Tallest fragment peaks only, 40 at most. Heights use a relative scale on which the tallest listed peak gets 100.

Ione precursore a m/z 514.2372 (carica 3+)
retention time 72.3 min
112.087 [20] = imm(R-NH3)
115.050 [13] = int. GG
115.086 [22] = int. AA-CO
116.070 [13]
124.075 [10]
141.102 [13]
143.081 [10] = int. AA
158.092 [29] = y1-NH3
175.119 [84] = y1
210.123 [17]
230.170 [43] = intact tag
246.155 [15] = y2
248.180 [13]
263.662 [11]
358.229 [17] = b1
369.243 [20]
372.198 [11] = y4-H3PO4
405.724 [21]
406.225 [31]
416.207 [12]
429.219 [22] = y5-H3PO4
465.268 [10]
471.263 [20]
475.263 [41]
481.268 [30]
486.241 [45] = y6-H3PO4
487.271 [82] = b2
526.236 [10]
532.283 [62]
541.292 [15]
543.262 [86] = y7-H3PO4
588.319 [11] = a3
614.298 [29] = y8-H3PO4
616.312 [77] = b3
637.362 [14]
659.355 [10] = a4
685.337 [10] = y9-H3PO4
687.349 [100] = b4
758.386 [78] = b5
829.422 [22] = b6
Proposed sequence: (+229.16)-QEEAAAAGGGGS(+79.97)AR
Estimated confidence: very high
Other possibilities: none in contention
Bonds covered: 8 of 13 | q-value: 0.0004 | Protein match: TRP-like ion channel (CHLRE_10g452950v5, Q0Z852) | Position in protein: 251-264 | Measured neutral mass: 1539.690 Da

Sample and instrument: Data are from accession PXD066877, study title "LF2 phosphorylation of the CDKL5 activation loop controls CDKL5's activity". The sample was sourced from Chlamydomonas reinhardtii. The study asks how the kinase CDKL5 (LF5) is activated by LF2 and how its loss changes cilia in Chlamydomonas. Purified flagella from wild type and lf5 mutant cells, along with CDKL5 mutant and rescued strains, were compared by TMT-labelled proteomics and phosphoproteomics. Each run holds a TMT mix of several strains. Sample details: method: TMT 6-plex, Q Exactive Plus. The protease used was trypsin. Fragment ions were generated by HCD.